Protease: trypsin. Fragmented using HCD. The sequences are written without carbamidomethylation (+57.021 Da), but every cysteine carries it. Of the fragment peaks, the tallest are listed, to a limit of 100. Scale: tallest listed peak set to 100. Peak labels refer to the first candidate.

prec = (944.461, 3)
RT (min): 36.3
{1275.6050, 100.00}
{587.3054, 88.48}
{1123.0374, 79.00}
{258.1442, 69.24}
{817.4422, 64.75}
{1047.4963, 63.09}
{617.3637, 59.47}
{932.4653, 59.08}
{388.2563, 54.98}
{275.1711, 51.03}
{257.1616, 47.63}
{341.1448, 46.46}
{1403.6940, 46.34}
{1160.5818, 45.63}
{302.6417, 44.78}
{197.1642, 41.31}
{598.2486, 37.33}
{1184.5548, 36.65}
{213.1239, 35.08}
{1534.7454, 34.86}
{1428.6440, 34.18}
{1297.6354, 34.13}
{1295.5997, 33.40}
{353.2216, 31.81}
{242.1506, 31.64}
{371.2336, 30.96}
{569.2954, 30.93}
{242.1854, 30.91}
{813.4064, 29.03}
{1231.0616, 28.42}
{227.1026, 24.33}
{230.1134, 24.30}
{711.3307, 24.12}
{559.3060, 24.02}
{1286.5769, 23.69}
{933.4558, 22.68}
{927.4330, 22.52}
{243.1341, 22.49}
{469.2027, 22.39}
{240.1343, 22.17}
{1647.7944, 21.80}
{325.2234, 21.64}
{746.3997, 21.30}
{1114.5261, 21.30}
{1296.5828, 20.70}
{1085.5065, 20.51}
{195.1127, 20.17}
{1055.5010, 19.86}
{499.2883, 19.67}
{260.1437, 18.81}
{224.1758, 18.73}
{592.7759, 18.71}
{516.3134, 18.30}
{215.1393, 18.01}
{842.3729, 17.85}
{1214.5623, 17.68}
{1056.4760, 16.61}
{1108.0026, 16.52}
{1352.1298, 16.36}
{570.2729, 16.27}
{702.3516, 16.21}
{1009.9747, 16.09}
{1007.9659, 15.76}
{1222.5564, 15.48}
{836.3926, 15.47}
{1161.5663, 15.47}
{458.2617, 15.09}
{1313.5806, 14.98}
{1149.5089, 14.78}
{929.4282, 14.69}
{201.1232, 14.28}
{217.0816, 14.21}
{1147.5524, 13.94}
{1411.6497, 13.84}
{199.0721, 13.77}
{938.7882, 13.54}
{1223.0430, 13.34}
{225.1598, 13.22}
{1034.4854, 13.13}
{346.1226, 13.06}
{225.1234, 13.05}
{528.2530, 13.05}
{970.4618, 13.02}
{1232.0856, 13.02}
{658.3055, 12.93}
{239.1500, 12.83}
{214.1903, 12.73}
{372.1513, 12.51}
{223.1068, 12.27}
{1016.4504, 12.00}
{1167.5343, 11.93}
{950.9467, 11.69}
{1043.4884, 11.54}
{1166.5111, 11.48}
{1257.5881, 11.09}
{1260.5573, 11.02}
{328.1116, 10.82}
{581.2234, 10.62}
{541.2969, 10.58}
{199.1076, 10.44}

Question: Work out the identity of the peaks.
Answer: 275.1711 = y2 +QK, 388.2563 = y3 +L, 516.3134 = y4 +Q, 617.3637 = y5 +T, 746.3997 = y6 +E, 817.4422 = y7 +A, 932.4653 = y8 +D, 1047.4963 = y9 +D, 1160.5818 = y10 +L, 1275.6050 = y11 +D, 1403.6940 = y12 +K, 702.3516 = y12^2, 1534.7454 = y13 +M, 1647.7944 = y14 +L, 1009.9747 = y17^2 +NQE, 1123.0374 = y19^2 +PE, 1231.0616 = y21^2 +SE, 1295.5997 = y22^2 +E, 1352.1298 = y23^2 +I, 242.1854 = b2 +KI, 371.2336 = b3 +E, 458.2617 = b4 +S, 587.3054 = b5 +E, 813.4064 = b7 +PE, 927.4330 = b8 +N, 1055.5010 = b9 +Q, 528.2530 = b9^2, 1184.5548 = b10 +E, 592.7759 = b10^2, 1297.6354 = b11 +L, 1428.6440 = b12 +M, 836.3926 = b14^2 +KD, 1007.9659 = b17^2 +LDD, 1043.4884 = b18^2 +A, 1108.0026 = b19^2 +E, 1222.5564 = b21^2 +TQ, 257.1616 = y2-H2O, 258.1442 = y2-NH3, 499.2883 = y4-NH3, 1257.5881 = y11-H2O, 1114.5261 = y19-NH3^2, 1286.5769 = y22-H2O^2, 224.1758 = b2-H2O, 225.1598 = b2-NH3, 353.2216 = b3-H2O, 569.2954 = b5-H2O, 570.2729 = b5-NH3, 1166.5111 = b10-H2O, 1167.5343 = b10-NH3, 1411.6497 = b12-NH3, 1034.4854 = b18-H2O^2, 1149.5089 = b20-H2O^2, 214.1903 = a2, 559.3060 = a5, 938.7882 = prec-NH3^3, 199.0721 = ES-H2O internal, 199.1076 = EP-CO internal, 215.1393 = IE-CO internal, 217.0816 = ES internal, 225.1234 = IE-H2O internal, 227.1026 = EP internal, 230.1134 = TQ internal, 242.1506 = QL internal, 243.1341 = IE internal, 260.1437 = MK internal, 328.1116 = ESE-H2O internal, 341.1448 = PEN internal, 346.1226 = ESE internal, 372.1513 = ENQ internal, 469.2027 = PENQ internal, 598.2486 = PENQE internal, 711.3307 = PENQEL internal

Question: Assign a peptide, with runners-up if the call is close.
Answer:
  KIESEPENQELMKDLDDAETQLQK, 99%

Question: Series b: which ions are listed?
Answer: b2, b3, b4, b5, b7, b8, b9, b10, b11, b12, b14, b17, b18, b19 and b21.

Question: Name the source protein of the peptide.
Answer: Cytochrome c oxidase subunit Vb:COX4 (A0A068Y3C5), residues 171 to 194.